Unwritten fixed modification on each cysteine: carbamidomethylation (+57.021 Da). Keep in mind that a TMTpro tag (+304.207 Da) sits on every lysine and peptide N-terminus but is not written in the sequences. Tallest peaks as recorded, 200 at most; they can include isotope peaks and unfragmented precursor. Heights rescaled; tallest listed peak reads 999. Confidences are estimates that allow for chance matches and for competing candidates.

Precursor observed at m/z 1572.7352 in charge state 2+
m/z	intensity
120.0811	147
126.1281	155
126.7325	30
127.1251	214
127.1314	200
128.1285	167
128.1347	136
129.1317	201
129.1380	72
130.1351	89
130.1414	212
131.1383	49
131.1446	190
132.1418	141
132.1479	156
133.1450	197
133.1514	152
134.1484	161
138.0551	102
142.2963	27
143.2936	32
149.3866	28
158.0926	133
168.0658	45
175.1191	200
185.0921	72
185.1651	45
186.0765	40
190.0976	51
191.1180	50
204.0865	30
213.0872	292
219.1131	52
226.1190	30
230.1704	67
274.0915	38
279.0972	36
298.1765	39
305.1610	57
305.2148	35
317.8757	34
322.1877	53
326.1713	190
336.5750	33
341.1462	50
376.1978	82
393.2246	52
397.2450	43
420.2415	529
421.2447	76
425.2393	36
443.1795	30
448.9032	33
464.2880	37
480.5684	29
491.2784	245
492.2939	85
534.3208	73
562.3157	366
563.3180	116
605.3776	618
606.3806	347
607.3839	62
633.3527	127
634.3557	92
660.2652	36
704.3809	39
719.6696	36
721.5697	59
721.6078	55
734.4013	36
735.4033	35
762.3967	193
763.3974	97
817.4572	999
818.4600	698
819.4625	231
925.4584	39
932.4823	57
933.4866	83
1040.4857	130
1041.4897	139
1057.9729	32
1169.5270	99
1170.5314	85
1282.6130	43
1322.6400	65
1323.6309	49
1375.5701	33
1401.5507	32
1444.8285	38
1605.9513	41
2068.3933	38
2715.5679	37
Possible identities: {"DAAAEYDELAEPQDFQDDPDIVAFR": "99%"}
Monoisotopic mass: 3143.4532 Da; Mass error: +0.8 ppm; Matched intensity: 87%; Backbone bonds with an ion: 17 of 24; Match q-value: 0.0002; Protein: Dynactin subunit 4 (Dctn4, Q9QUR2); Species: Rattus norvegicus; Neutral mass: 3143.456 Da; Order not shown by the fragments: A10-D14, F15-D17, P19-D20
Peak identities: 120.0811 immonium F | 126.1281 tag reporter | 127.1251 tag reporter | 127.1314 tag reporter | 128.1285 tag reporter | 128.1347 tag reporter | 129.1317 tag reporter | 129.1380 tag reporter | 130.1351 tag reporter | 130.1414 tag reporter | 131.1383 tag reporter | 131.1446 tag reporter | 132.1418 tag reporter | 132.1479 tag reporter | 133.1450 tag reporter | 133.1514 tag reporter | 134.1484 tag reporter | 158.0926 y1-NH3 | 175.1191 y1 | 185.0921 internal DP-CO | 191.1180 internal AF-CO | 213.0872 internal DP | 219.1131 internal AF | 226.1190 internal PQ | 279.0972 internal YD | 305.1610 y2-NH3 | 305.2148 cleaved tag | 322.1877 y2 | 326.1713 internal PDI | 341.1462 internal PQD | 376.1978 y3-NH3 | 393.2246 y3 | 420.2415 b1 | 421.2447 b1 M+1 | 425.2393 internal PDIV | 491.2784 b2 | 492.2939 y4 | 534.3208 a3 | 562.3157 b3 | 563.3180 b3 M+1 | 605.3776 y5 | 606.3806 y5 M+1 | 607.3839 y5 M+2 | 633.3527 b4 | 634.3557 b4 M+1 | 734.4013 a5 | 762.3967 b5 | 763.3974 b5 M+1 | 817.4572 y7 | 818.4600 y7 M+1 | 819.4625 y7 M+2 | 925.4584 b6 | 932.4823 y8 | 1040.4857 b7 | 1041.4897 b7 M+1 | 1169.5270 b8 | 1170.5314 b8 M+1 | 1282.6130 b9 | 1322.6400 y11

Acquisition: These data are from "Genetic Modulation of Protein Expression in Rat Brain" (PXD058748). The sample is from Rattus norvegicus. Experimental condition: material: whole brain. The protease used was trypsin. The instrument in this experiment was Orbitrap Fusion; ions were fragmented by HCD.